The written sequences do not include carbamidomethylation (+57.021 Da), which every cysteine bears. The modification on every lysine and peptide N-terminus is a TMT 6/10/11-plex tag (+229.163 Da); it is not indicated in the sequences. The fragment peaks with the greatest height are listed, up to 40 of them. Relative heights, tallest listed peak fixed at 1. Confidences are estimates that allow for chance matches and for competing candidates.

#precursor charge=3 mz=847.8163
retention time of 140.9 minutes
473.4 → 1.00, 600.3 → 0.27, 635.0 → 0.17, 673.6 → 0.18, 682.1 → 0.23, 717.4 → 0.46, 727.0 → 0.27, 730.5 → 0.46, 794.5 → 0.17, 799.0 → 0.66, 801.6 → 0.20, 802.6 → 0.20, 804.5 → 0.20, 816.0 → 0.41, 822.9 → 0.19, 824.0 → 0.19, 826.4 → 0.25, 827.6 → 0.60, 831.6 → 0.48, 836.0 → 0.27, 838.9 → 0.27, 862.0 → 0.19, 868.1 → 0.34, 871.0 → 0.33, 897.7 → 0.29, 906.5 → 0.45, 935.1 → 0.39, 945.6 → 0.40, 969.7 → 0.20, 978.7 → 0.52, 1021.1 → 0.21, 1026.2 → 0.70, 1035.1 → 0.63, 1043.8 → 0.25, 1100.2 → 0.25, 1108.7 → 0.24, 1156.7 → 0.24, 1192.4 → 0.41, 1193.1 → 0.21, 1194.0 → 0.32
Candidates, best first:
1) LLCKPEYAYGSAGSLPK 99%
Modified residues: only the fixed ones | Mass error: -0.4 ppm | Matched intensity: 60% | Cleavages seen: 12 of 16 | From protein: Peptidyl-prolyl cis-trans isomerase FKBP5 (FKBP5, Q13451) | Neutral mass: 2540.427 Da | Peptide ends: one end was not made by the enzyme | Order taken from the database: C3-E6, P16-K17
Peaks accounted for: 473.4 (y2), 600.3 (b6++), 673.6 (y4), 682.1 (b7++), 717.4 (b8++), 730.5 (y5), 799.0 (b9++), 801.6 (y6), 827.6 (b10++), 862.0 (b11-H2O++), 871.0 (b11++), 897.7 (b12-H2O++), 906.5 (b12++), 935.1 (b13++), 945.6 (y8), 969.7 (b14-H2O++), 978.7 (b14++), 1035.1 (b15++), 1043.8 (y15++), 1100.2 (y16++), 1108.7 (y9)

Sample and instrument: The analysed material came from Homo sapiens. Conditions of this sample: run type: fraction series; strain: Jurkat; material: cells; health: T-cell acute lymphoblastic leukemia cell line; time: 4 hours; tmt channels: vehicle (DMSO) x3, ALV1 1 µM, ALV2 1 µM; fraction: 19. The sample was digested using trypsin. For these measurements the instrument was Orbitrap Fusion Lumos and fragmentation was done by CID. Fragments were measured at unit resolution, so match them within 0.5 m/z.